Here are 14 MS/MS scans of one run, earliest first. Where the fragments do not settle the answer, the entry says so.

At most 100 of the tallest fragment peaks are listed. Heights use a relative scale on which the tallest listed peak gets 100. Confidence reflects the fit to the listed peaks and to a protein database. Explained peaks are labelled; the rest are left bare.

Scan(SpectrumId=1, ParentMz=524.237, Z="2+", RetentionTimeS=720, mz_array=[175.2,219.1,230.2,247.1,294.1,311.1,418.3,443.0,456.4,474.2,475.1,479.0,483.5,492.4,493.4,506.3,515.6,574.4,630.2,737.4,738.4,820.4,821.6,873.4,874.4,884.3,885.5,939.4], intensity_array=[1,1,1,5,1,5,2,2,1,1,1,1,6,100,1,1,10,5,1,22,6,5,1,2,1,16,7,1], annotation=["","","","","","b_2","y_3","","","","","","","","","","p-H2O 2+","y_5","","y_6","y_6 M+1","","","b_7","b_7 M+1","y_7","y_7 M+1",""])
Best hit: (+26.02)-HM(+15.99)YGVNER (probable)
Explained intensity: 36% | Protein match: Small ribosomal subunit protein uS4 (rpsD, P21466)

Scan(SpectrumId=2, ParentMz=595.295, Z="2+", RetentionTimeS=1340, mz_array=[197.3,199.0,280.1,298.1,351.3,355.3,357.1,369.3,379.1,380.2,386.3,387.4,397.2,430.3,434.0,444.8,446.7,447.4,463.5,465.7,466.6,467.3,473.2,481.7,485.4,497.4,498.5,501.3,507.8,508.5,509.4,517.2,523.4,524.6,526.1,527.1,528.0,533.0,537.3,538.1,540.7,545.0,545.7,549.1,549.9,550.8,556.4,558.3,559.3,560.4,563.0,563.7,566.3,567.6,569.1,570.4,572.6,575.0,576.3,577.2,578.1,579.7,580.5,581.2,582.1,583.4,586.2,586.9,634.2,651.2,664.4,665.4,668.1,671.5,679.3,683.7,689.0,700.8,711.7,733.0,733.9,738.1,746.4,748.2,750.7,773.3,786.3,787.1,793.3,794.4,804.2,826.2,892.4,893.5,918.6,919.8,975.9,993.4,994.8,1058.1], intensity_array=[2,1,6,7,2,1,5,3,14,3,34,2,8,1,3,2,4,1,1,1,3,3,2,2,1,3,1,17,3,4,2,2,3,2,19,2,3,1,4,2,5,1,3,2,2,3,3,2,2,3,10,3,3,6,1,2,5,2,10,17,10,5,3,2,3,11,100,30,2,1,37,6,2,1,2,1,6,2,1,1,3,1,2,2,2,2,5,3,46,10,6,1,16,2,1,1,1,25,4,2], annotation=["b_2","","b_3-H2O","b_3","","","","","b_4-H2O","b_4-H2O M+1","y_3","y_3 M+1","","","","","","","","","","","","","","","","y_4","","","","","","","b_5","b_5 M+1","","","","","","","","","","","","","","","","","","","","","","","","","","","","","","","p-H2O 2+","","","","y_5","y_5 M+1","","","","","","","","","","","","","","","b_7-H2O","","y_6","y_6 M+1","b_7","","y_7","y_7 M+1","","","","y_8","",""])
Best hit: (+26.02)-VATVEYDPNR (likely)

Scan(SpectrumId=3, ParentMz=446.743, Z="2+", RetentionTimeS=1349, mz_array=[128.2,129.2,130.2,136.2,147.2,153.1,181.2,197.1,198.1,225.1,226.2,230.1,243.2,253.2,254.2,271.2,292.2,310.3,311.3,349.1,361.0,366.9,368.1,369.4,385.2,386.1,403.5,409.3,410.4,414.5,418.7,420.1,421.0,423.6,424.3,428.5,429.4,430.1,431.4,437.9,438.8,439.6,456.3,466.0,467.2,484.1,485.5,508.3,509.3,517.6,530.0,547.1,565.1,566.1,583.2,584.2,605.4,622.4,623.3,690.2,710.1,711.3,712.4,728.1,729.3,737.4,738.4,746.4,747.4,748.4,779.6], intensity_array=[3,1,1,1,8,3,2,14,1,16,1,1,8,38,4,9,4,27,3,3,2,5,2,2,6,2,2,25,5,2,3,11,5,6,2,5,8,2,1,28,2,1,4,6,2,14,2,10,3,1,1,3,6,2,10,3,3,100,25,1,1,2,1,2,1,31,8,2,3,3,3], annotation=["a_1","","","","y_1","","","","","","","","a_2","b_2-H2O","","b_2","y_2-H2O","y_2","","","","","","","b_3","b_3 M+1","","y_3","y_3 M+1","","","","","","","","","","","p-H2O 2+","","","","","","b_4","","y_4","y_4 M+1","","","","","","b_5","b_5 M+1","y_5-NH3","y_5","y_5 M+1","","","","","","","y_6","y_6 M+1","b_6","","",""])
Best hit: (+42.01)-LDNVVYK (likely)

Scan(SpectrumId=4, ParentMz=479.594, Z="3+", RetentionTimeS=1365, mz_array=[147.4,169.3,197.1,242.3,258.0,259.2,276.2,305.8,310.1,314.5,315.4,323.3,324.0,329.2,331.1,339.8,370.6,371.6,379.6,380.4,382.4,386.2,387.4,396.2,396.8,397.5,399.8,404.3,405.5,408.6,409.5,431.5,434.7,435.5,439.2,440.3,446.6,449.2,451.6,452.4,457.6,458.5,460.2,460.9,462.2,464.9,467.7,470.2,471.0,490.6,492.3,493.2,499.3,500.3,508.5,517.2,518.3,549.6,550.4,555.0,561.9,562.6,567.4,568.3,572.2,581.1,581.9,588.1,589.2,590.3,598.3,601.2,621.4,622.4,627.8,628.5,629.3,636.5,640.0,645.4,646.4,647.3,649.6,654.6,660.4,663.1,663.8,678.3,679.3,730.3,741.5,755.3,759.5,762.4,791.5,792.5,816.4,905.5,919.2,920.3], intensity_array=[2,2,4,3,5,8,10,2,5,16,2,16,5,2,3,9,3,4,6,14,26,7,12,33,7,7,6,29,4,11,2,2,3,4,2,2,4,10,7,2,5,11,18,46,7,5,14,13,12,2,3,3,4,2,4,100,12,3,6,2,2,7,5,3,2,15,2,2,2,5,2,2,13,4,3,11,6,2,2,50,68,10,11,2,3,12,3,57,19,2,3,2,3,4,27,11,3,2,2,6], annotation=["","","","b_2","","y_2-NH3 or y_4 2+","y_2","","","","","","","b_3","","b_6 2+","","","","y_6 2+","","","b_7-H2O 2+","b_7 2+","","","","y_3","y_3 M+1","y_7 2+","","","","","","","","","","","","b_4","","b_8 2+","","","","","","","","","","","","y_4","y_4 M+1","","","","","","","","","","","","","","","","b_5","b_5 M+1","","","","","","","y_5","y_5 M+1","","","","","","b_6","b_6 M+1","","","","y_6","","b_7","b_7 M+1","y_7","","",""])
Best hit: KLSEYGLQ(+0.98)LQEK (confident)
Explained intensity: 54% | Protein match: Small ribosomal subunit protein uS4 (rpsD, P21466)

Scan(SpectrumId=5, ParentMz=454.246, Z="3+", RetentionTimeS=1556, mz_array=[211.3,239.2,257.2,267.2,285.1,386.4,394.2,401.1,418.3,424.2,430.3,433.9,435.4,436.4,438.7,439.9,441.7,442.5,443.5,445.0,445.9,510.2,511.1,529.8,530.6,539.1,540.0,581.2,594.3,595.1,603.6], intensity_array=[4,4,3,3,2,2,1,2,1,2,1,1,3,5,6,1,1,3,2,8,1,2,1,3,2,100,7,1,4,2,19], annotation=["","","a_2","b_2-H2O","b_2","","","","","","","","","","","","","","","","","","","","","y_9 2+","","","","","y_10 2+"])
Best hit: (+42.01)-LEGTFTRLPER (probable)
Explained intensity: 65% | Protein match: Small ribosomal subunit protein uS4 (rpsD, P21466)

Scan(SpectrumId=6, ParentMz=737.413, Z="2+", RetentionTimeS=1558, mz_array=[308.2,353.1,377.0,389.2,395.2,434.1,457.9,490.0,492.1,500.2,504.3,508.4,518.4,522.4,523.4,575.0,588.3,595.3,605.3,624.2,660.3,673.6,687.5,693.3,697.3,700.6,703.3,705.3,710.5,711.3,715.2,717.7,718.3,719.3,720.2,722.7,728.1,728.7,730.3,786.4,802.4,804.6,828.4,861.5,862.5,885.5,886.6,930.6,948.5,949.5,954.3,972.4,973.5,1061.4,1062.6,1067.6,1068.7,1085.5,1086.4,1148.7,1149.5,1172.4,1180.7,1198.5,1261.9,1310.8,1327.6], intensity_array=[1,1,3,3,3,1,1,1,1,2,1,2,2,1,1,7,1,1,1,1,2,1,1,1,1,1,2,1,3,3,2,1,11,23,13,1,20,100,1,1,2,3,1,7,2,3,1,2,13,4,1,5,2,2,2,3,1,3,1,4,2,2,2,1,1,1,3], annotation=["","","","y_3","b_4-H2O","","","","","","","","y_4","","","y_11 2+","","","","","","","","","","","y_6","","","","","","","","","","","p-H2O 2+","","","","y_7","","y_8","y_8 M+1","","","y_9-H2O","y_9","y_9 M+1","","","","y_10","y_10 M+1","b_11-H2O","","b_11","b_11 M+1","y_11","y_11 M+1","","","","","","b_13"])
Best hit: (+42.01)-LGISLSGTGKELEK (probable)
Explained intensity: 56% | Protein match: Small ribosomal subunit protein uS4 (rpsD, P21466)

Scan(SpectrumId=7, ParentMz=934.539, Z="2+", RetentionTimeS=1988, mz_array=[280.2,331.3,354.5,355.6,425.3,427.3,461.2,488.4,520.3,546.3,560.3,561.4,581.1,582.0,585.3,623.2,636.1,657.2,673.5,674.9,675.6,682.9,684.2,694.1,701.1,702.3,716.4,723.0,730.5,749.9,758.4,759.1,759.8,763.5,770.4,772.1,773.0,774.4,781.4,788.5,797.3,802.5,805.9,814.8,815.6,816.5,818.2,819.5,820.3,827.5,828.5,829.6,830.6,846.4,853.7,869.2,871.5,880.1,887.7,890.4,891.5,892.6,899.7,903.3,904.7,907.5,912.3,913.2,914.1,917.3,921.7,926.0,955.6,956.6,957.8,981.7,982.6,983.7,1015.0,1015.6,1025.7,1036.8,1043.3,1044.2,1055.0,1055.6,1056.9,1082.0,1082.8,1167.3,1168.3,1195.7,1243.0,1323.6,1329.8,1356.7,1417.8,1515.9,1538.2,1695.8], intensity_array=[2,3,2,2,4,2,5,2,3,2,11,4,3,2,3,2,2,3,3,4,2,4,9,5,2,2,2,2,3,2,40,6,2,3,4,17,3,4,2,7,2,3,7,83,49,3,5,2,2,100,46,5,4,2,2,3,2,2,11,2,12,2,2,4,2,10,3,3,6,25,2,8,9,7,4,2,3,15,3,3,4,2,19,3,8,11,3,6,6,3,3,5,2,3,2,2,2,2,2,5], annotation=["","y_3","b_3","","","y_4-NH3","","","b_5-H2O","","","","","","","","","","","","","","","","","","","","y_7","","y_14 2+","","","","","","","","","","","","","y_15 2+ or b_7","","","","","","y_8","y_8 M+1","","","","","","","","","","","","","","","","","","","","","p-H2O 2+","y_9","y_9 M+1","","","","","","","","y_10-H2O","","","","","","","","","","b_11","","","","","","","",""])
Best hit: (+26.02)-VDIPSYLVKPGQTIGVR (probable)
Explained intensity: 42% | Protein match: Small ribosomal subunit protein uS4 (rpsD, P21466)

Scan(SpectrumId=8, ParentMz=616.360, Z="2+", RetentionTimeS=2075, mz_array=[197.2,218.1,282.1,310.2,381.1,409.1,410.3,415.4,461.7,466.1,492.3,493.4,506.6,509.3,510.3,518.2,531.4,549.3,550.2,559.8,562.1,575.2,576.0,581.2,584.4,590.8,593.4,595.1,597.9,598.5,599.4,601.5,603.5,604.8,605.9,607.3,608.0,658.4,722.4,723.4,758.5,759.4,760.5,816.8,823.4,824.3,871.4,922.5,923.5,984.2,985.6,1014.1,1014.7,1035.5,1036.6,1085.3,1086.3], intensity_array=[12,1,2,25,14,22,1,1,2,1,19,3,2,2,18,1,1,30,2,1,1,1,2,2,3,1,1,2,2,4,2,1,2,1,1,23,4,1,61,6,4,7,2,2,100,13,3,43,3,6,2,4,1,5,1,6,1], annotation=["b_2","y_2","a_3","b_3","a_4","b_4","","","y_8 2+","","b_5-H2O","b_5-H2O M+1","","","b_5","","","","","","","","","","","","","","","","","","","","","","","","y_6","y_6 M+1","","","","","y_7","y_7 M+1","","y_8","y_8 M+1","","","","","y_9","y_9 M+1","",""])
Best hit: (+26.02)-LGIVTPM(+15.99)FLAK (likely)

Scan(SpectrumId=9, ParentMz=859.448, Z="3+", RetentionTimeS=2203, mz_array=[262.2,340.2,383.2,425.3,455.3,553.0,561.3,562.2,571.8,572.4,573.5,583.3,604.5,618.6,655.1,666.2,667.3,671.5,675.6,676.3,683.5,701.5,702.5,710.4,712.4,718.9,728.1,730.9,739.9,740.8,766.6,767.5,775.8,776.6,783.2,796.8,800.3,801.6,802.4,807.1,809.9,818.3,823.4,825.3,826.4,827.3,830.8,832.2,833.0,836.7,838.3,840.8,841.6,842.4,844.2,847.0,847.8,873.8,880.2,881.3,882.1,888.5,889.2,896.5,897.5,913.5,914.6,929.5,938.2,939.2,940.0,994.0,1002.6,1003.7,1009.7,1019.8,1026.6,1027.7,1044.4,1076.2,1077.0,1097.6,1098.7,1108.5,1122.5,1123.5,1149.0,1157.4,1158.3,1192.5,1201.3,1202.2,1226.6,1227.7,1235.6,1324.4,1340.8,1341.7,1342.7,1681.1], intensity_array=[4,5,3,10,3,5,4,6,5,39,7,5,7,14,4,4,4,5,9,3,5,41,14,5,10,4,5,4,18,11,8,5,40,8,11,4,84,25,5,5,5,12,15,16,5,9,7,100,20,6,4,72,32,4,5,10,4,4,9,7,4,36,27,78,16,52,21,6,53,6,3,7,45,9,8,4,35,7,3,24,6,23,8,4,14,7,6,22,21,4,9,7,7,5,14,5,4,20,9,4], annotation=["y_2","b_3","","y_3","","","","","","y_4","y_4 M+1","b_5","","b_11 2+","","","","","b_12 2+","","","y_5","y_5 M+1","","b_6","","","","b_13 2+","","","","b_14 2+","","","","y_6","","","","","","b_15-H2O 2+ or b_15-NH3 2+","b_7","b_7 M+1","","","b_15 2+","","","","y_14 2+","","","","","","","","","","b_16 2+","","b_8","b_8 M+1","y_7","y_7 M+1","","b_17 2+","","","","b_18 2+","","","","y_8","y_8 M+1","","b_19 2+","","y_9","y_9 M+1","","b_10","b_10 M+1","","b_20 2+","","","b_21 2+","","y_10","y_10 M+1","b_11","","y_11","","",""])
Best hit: LPERSELAPEINEALIVEFYSR with an M+1 precursor (possible); or LPERSELAPEIN(+0.98)EALIVEFYSR (unlikely)
The extra dalton could be deamidation or an isotope peak.
Protein match: Small ribosomal subunit protein uS4 (rpsD, P21466)

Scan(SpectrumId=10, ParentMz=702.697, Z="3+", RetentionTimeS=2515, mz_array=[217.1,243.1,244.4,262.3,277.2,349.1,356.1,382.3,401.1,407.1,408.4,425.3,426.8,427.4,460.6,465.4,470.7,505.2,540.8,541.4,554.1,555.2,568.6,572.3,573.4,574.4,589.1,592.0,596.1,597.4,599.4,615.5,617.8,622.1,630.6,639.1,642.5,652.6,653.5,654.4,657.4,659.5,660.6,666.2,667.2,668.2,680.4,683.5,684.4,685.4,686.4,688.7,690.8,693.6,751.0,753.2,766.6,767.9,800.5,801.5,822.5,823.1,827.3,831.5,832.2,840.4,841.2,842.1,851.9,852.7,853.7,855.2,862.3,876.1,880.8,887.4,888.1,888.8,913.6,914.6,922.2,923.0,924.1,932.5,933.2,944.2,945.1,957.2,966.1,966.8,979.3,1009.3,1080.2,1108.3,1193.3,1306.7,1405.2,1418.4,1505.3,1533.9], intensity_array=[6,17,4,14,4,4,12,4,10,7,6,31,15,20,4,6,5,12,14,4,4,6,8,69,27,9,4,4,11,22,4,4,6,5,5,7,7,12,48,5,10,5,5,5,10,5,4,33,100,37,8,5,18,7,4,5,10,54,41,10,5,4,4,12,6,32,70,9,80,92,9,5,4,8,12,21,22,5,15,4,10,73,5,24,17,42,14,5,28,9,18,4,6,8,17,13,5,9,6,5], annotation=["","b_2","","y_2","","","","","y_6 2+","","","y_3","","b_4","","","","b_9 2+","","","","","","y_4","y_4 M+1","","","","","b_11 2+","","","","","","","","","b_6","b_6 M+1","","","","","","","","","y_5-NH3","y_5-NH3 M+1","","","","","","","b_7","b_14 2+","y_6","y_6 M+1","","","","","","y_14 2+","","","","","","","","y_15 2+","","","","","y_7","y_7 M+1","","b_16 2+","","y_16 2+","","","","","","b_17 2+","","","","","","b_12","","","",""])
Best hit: (+26.02)-SELAPEINEALIVEFYSR (probable)
Explained intensity: 45% | Protein match: Small ribosomal subunit protein uS4 (rpsD, P21466)

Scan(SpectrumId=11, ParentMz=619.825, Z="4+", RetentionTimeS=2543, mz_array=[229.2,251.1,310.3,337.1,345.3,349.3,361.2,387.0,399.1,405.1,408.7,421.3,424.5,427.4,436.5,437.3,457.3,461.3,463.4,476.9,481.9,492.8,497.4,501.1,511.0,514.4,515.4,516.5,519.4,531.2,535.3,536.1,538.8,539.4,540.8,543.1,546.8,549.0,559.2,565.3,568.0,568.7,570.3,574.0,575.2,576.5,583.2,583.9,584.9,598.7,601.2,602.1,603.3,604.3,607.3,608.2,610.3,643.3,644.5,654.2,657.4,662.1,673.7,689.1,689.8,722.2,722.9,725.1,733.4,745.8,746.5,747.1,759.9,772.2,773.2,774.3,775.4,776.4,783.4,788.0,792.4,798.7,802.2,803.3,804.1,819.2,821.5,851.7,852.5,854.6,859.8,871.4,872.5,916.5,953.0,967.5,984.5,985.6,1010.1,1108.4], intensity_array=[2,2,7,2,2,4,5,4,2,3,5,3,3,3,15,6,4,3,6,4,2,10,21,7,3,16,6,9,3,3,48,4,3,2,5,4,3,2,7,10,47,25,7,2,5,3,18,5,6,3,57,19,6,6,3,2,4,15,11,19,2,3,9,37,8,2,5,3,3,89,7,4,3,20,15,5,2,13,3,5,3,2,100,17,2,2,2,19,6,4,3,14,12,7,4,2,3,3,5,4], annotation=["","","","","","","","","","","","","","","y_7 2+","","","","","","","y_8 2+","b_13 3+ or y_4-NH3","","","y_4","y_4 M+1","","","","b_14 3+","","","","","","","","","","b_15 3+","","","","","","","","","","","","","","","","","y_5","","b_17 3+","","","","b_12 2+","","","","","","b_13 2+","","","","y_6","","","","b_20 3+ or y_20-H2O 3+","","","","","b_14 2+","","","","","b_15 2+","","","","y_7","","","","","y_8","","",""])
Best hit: KVVFESHASDIYLIVEEGFYK with an M+3 precursor (confident)
Explained intensity: 51% | Protein match: rRNA adenine N-6-methyltransferase (A0A1U7PGT0)

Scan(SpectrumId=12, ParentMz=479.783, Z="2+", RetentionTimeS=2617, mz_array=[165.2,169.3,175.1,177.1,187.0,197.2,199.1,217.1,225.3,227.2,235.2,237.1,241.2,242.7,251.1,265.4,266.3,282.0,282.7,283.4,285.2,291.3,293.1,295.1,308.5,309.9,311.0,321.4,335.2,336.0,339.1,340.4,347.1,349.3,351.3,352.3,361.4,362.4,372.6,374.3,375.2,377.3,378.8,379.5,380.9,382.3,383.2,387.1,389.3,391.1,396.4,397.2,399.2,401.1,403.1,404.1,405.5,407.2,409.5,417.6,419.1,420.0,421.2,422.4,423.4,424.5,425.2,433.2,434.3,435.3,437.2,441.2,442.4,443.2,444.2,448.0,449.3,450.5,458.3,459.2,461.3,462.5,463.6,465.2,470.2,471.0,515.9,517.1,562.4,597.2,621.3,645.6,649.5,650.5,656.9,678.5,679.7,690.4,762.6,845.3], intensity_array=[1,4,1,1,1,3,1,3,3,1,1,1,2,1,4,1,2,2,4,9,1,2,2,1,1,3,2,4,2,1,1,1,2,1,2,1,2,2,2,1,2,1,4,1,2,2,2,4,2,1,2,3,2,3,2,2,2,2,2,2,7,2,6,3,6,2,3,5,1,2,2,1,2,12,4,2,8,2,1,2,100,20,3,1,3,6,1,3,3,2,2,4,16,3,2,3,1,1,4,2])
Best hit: none found

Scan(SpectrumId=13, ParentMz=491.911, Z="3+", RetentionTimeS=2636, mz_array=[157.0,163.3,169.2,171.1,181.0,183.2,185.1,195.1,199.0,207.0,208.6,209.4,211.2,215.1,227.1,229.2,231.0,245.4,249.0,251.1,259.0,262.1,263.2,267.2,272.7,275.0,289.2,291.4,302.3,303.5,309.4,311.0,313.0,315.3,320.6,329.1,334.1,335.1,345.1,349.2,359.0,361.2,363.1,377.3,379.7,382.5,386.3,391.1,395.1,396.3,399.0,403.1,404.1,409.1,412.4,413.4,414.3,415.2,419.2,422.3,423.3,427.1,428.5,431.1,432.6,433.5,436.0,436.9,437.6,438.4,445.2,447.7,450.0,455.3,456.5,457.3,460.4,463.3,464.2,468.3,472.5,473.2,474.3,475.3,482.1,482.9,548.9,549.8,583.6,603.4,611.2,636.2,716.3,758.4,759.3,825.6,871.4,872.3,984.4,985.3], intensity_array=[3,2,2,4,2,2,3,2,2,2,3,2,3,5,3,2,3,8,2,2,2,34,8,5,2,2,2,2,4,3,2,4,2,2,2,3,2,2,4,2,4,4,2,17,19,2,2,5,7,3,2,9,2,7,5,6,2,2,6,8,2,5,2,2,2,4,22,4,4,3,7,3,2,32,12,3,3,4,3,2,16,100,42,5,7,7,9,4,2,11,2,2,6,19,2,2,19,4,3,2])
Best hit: unknown

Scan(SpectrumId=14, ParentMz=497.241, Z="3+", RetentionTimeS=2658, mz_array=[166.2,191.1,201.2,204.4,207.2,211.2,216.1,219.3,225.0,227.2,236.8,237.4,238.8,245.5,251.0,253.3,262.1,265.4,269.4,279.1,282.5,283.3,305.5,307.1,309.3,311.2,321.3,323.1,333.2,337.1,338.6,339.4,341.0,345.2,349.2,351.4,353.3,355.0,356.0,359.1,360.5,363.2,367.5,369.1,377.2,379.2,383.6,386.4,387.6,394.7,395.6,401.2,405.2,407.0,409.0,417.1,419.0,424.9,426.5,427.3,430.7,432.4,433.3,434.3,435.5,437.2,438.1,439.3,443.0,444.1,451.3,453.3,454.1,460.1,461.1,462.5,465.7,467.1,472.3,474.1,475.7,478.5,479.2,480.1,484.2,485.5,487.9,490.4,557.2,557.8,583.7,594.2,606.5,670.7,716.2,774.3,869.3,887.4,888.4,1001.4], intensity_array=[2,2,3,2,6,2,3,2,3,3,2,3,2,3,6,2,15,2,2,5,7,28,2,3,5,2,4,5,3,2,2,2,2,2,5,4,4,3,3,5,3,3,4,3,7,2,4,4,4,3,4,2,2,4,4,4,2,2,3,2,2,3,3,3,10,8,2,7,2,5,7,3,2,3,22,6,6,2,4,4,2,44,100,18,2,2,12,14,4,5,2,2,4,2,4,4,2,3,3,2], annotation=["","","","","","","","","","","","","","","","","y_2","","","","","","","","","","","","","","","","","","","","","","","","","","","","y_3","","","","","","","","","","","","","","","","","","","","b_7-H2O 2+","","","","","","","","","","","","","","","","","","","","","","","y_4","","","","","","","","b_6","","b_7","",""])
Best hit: (+42.01)-HGENFM(+15.99)ILLDSR (probable)
Explained intensity: 10% | Protein match: Small ribosomal subunit protein uS4 (rpsD, P21466)

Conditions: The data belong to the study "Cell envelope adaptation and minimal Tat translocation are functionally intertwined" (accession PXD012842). The sample analysed here came from Bacillus subtilis subsp. subtilis. Digest: trypsin. The peptide ions were fragmented by CID; the mass spectrometer was LTQ Orbitrap. Low-resolution MS/MS; allow 0.5 m/z on fragment masses.